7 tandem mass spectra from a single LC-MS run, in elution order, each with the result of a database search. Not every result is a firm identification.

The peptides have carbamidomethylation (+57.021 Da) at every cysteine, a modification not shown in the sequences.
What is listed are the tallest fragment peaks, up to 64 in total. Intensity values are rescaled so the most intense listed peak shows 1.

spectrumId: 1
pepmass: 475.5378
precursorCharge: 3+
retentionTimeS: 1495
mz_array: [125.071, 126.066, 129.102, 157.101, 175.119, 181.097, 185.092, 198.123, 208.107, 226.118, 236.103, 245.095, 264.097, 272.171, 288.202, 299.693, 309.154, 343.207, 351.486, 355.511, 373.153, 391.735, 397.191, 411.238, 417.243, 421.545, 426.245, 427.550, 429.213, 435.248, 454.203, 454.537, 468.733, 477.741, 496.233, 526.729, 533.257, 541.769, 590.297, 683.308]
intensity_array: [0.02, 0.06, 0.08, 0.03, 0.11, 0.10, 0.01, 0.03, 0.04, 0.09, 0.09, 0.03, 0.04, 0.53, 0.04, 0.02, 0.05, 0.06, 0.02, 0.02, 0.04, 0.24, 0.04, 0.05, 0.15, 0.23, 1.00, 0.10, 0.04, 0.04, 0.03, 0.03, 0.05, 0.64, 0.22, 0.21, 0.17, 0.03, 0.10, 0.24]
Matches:
1. M[Oxidation]PQPSSGRES[Phospho]PR (very likely)
2. M[Oxidation]PQPS[Phospho]SGRESPR (long shot)
The site of the modification is ambiguous.
Fragment ions for the first candidate: y1 = 175.119, y2 = 272.171, y9²⁺ = 526.729, y9³⁺ = 351.486, b2 = 245.095, b3 = 373.153, y8-H3PO4²⁺ = 429.213, y9-H3PO4²⁺ = 477.741, y10-H3PO4²⁺ = 541.769, y11-H3PO4²⁺ = 590.297, b2-CH4SO = 181.097, b3-CH4SO = 309.154, p-CH4SO³⁺ = 454.203, p-CH4SO³⁺+i = 454.537

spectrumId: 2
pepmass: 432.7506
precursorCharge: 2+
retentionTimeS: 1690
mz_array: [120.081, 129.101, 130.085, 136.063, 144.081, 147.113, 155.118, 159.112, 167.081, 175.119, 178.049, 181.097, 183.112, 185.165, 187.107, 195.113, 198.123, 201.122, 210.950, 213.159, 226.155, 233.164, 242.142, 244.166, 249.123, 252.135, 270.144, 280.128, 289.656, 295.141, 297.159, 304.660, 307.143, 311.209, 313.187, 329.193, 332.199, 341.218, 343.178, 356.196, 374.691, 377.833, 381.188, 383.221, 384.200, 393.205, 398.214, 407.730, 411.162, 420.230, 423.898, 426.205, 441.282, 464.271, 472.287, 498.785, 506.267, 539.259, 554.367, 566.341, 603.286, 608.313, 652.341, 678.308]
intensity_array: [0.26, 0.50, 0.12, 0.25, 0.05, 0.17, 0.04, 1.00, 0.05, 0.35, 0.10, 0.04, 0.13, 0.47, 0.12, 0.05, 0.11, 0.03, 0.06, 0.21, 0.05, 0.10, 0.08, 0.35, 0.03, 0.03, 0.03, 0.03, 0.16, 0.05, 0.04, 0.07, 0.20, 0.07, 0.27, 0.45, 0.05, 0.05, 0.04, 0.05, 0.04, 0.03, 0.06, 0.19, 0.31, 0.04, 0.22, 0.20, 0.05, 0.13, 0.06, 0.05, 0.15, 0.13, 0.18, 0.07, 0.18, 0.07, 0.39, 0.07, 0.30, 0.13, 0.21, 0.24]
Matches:
1. VLIKS[Phospho]PK (near certain)
Fragment ions: y1 = 147.113, y2 = 244.166, y3 = 411.162, y4 = 539.259, y5 = 652.341, y6²⁺ = 383.221, b2 = 213.159, y1-H2O = 129.101, y1-NH3 = 130.085, y2-H2O = 226.155, y3-H3PO4 = 313.187, y4-H3PO4 = 441.282, y5-H3PO4 = 554.367, a2 = 185.165

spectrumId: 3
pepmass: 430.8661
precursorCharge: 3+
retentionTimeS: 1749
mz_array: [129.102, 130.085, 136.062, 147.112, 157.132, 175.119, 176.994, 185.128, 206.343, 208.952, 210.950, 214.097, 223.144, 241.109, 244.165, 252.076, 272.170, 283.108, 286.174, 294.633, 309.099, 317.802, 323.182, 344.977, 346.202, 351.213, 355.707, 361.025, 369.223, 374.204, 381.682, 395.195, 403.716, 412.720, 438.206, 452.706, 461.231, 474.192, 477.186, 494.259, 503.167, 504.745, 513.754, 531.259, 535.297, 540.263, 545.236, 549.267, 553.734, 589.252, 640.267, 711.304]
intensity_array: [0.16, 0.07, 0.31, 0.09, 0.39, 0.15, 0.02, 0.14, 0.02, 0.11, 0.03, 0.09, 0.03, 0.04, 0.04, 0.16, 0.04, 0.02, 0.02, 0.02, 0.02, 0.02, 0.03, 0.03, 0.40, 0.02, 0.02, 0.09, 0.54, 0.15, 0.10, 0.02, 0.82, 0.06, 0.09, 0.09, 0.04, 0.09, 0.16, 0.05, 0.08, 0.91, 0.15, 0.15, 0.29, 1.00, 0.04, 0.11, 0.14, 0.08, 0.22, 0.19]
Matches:
1. LASDDRPS[Phospho]PPR (near certain)
Fragment ions: y1 = 175.119, y2 = 272.170, y3 = 369.223, y6²⁺ = 395.195, y7²⁺ = 452.706, y9²⁺ = 553.734, y10²⁺ = 589.252, b2 = 185.128, y3-H2O = 351.213, y5-H3PO4 = 535.297, y6-H3PO4²⁺ = 346.202, y7-H3PO4²⁺ = 403.716, y9-H3PO4²⁺ = 504.745, y10-H3PO4²⁺ = 540.263, a2 = 157.132, a3 = 244.165, internal-SDDR = 474.192

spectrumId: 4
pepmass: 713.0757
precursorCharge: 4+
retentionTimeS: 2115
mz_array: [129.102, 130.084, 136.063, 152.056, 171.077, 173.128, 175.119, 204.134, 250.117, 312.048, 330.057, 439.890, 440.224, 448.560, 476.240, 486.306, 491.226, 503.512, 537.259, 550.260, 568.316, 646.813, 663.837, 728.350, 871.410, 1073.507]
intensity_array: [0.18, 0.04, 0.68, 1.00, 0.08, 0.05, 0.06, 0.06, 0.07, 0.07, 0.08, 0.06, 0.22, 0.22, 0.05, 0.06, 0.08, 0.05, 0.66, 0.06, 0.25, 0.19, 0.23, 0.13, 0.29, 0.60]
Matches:
1. DRAPKPPTDGSTS[Phospho]PTSTPSEDQEALGK (toss-up)
2. DRAPKPPTDGS[Phospho]TSPTSTPSEDQEALGK (long shot)
3. DRAPKPPT[Phospho]DGSTSPTSTPSEDQEALGK (long shot)
The site of the modification is ambiguous.
Fragment ions for the first candidate: y2 = 204.134, y10 = 1073.507, y10²⁺ = 537.259, b4 = 440.224, b5 = 568.316, y1-H2O = 129.102, y1-NH3 = 130.084, y8-H2O = 871.410, b13-H3PO4²⁺ = 646.813

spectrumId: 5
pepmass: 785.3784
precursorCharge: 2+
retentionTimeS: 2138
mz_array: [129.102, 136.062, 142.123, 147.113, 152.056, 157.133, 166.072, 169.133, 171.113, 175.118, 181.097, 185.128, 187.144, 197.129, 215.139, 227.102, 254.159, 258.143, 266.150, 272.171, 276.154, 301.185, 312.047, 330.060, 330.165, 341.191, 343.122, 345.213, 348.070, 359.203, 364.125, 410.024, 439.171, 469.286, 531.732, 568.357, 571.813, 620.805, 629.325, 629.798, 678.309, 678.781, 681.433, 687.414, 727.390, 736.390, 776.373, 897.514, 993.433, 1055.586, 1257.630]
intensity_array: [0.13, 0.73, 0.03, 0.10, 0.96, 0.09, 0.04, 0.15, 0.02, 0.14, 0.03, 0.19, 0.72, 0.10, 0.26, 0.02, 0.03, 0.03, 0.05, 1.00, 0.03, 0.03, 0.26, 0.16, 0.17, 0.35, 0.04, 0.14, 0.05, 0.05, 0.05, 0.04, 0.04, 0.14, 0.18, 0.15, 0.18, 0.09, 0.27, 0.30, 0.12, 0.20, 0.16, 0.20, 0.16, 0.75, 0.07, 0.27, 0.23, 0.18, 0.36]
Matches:
1. TLDSGTSEIVKS[Phospho]PR (near certain)
Fragment ions: y1 = 175.118, y2 = 272.171, y3 = 439.171, y11²⁺ = 620.805, y12²⁺ = 678.309, b2 = 215.139, b3 = 330.165, y2-H2O = 254.159, y3-H3PO4 = 341.191, y4-H3PO4 = 469.286, y5-H3PO4 = 568.357, y6-H3PO4 = 681.433, y8-H3PO4 = 897.514, y10-H3PO4 = 1055.586, y11-H3PO4²⁺ = 571.813, y12-H3PO4 = 1257.630, y12-H3PO4²⁺ = 629.325, b2-H2O = 197.129, a2 = 187.144, p-H3PO4²⁺ = 736.390, p-H2O²⁺ = 776.373

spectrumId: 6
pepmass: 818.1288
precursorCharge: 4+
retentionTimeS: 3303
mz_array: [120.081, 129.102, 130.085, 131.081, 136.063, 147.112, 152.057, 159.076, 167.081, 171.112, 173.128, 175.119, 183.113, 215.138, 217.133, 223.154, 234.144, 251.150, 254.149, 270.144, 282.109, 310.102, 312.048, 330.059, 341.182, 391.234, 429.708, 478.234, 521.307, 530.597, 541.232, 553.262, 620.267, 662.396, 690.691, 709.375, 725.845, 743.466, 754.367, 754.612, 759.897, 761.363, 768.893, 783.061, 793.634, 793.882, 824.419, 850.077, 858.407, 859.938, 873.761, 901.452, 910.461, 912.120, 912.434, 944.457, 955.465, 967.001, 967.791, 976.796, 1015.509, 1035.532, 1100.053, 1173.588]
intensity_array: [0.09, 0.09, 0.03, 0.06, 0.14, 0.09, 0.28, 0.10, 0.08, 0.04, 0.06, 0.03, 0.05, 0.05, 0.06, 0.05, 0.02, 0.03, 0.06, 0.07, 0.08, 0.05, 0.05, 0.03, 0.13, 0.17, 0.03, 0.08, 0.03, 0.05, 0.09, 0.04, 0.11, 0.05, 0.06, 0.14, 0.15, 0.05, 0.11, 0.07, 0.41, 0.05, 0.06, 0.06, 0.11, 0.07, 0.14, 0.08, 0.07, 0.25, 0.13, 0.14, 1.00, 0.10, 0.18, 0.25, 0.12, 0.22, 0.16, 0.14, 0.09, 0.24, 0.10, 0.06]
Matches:
1. ASLS[Phospho]PDASDFEHITAETPSRPLSSTSNPFK (very likely)
2. ASLSPDAS[Phospho]DFEHITAETPSRPLSSTSNPFK (long shot)
The site of the modification is ambiguous.
Fragment ions for the first candidate: y1 = 147.112, y3 = 391.234, y13²⁺ = 709.375, y14²⁺ = 759.897, y15²⁺ = 824.419, y16²⁺ = 859.938, y17²⁺ = 910.461, y18²⁺ = 967.001, y19²⁺ = 1035.532, y19³⁺ = 690.691, y20²⁺ = 1100.053, y21²⁺ = 1173.588, y23³⁺ = 850.077, y24³⁺ = 873.761, y26³⁺ = 944.457, b2 = 159.076, y1-H2O = 129.102, y1-NH3 = 130.085, y17-H2O²⁺ = 901.452, b3-H2O = 254.149, b4-H3PO4 = 341.182, b6-H3PO4 = 553.262, b12-H3PO4²⁺ = 620.267, a2 = 131.081, p-H3PO4⁴⁺ = 793.634, internal-IT = 215.138, internal-HI-CO = 223.154, internal-HI = 251.150, imm. F = 120.081, p-H3PO4⁴⁺+i = 793.882

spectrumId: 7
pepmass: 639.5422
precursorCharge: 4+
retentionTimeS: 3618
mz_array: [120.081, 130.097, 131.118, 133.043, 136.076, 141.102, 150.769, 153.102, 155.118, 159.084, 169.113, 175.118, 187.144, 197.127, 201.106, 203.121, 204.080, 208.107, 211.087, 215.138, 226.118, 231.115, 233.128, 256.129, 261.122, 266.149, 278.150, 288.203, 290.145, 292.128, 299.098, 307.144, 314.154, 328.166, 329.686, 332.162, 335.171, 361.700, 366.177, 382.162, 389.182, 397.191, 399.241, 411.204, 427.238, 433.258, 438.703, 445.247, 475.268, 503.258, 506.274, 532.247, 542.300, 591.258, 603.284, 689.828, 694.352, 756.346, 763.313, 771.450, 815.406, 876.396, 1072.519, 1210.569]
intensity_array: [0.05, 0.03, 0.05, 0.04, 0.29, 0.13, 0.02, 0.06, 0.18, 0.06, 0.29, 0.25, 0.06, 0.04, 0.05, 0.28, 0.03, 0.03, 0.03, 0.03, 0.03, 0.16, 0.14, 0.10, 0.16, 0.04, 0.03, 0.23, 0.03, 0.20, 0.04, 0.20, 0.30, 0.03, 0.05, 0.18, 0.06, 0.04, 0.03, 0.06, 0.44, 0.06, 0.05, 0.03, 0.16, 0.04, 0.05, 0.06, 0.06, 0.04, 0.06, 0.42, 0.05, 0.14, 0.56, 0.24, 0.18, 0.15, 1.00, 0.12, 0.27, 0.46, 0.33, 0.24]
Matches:
1. VMTIPYQPMPASS[Phospho]PVICAGGQDR (likely)
2. VMTIPYQPMPAS[Phospho]SPVICAGGQDR (long shot)
The site of the modification is ambiguous.
Fragment ions for the first candidate: y1 = 175.118, y2 = 290.145, y5 = 532.247, y6 = 603.284, y7 = 763.313, y7²⁺ = 382.162, y8 = 876.396, y8²⁺ = 438.703, y10 = 1072.519, b2 = 231.115, b3 = 332.162, b4 = 445.247, b5 = 542.300, b3-H2O = 314.154, b4-H2O = 427.238, b7-H2O = 815.406, a2 = 203.121, internal-TI-CO = 187.144, internal-PV = 197.127, internal-TI = 215.138, internal-QP = 226.118, internal-PY-CO = 233.128, internal-PAS = 256.129, internal-PY = 261.122, internal-YQ = 292.128, internal-PYQ = 389.182, internal-PMPA = 397.191, imm. C(cam) = 133.043, imm. Y = 136.076

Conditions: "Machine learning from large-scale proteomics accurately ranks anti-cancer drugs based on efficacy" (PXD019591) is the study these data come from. Organism(s): Homo sapiens. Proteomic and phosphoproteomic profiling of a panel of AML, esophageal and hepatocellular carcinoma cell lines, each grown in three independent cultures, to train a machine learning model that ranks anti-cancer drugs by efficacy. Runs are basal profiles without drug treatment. Conditions of this sample: material: cancer cell line. Peptides were produced with trypsin as the protease. Measurements were performed with Q Exactive Plus as the instrument.